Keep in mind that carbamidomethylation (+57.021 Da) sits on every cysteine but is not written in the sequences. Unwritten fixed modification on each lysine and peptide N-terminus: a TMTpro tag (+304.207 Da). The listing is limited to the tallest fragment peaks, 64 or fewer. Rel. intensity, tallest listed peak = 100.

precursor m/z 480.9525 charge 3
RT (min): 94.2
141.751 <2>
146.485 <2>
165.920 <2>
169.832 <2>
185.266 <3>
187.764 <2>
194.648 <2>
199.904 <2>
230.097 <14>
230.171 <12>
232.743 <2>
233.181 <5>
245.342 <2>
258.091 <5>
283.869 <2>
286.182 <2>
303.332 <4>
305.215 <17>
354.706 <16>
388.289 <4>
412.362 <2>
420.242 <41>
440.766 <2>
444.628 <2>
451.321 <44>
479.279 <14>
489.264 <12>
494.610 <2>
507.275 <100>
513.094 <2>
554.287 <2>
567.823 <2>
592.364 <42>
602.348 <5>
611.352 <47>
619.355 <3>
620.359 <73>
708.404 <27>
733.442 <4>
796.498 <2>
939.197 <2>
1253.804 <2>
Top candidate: DSLIPCK
Confidence: secure
Other possibilities: -
Chemical formula: C51[13C]14H111N11[15N]4O18S | Calculated monoisotopic mass: 1439.8303 Da | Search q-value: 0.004 | Protein match: MAGUK p55 subfamily member 2 (Mpp2, D3ZAA9) | Precursor neutral mass: 1439.836 Da | Order taken from the database: none
Fragment assignments:
230.097 → internal PC-CO
258.091 → internal PC
305.215 → whole tag
354.706 → y3^2+
420.242 → b1
451.321 → y1
479.279 → a2
489.264 → b2-H2O
507.275 → b2
592.364 → a3
602.348 → b3-H2O
611.352 → y2
620.359 → b3
708.404 → y3
733.442 → b4

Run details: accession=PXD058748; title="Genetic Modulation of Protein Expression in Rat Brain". Sample source (organism): Rattus norvegicus. Conditions of this sample: material: whole brain. Protein cleavage by trypsin. Spectra from Orbitrap Fusion, fragmentation method HCD.